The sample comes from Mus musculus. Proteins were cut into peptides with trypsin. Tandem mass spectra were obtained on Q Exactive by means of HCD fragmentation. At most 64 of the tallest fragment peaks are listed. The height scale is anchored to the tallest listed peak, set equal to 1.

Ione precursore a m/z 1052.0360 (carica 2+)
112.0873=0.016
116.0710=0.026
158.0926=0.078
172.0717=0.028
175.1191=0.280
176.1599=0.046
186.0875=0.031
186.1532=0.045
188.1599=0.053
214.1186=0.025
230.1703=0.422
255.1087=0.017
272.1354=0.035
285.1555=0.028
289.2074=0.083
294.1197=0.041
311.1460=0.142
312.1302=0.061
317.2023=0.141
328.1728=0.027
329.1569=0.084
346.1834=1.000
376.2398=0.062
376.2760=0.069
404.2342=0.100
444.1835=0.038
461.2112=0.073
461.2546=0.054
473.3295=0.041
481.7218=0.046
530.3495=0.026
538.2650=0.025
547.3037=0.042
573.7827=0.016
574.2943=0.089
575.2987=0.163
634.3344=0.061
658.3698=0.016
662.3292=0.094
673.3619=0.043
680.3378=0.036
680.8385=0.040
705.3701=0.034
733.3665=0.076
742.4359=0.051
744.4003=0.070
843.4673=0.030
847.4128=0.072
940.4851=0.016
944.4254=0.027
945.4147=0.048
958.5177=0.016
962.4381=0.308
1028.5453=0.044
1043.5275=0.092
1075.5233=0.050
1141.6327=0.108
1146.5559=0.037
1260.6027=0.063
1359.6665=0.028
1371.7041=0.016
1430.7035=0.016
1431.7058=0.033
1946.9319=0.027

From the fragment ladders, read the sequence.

The precursor's neutral mass is 2102.057 Da, given m/z 1052.0360 and charge 2+.

y series from the C-terminal end, starting value H2O + H+ (19.018):
y1 175.1191: +156.1013 = R
y3 346.1834: +171.0643 = a gap consistent with G + N
y4 461.2112: +115.0278 = D
y5 574.2943: +113.0831 = L/I
y6 673.3619: +99.0676 = V
y7 744.4003: +71.0384 = A
y8 843.4673: +99.0670 = V
y10 1028.5453: +185.0780 = a gap consistent with A + N, or G + Q
y11 1141.6327: +113.0874 = L/I
From the last y ion up to MH+: 961.43 = a gap, left open

b ladder from the N-terminus, baseline proton = 1.007:
b1 317.2023: +316.1950 = S with the terminal +229.16
b2 404.2342: +87.0319 = S
b3 461.2546: +57.0204 = G
b4 575.2987: +114.0441 = N
b5 662.3292: +87.0305 = S
b6 733.3665: +71.0373 = A
b7 847.4128: +114.0463 = N
b8 962.4381: +115.0253 = D
b9 1075.5233: +113.0852 = L/I
b10 1146.5559: +71.0326 = A
b11 1260.6027: +114.0468 = N
b12 1359.6665: +99.0638 = V
b13 1430.7035: +71.0370 = A

These singly charged ions give only part of the sequence: (+229.16)-SSGNSANDLANVAVLD(171.0643 Da)R. Any L could be I.

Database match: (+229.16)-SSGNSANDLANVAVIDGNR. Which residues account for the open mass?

171.0643 = GN (calculated 171.064)
Calculated mass 2102.056 Da; observed 2102.057 Da.

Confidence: 99%
Fragment assignments:
mz,ion
112.0873,immonium R-NH3
158.0926,y1-NH3
172.0717,int(GN)
175.1191,y1
186.0875,int(AN)
214.1186,int(NV)
230.1703,intact tag
272.1354,y2-NH3
285.1555,int(ANV)
289.2074,a1
317.2023,b1
328.1728,y3-H2O
329.1569,y3-NH3
346.1834,y3
376.2398,a2
404.2342,b2
444.1835,y4-NH3
461.2112,y4
461.2546,b3
547.3037,a4
574.2943,y5
575.2987,b4
634.3344,a5
662.3292,b5
673.3619,y6
705.3701,a6
733.3665,b6
744.4003,y7
843.4673,y8
847.4128,b7
940.4851,y9-NH3
944.4254,b8-H2O
945.4147,b8-NH3
962.4381,b8
1028.5453,y10
1043.5275,precursor-NH3++
1075.5233,b9
1141.6327,y11
1146.5559,b10
1260.6027,b11
1359.6665,b12
1430.7035,b13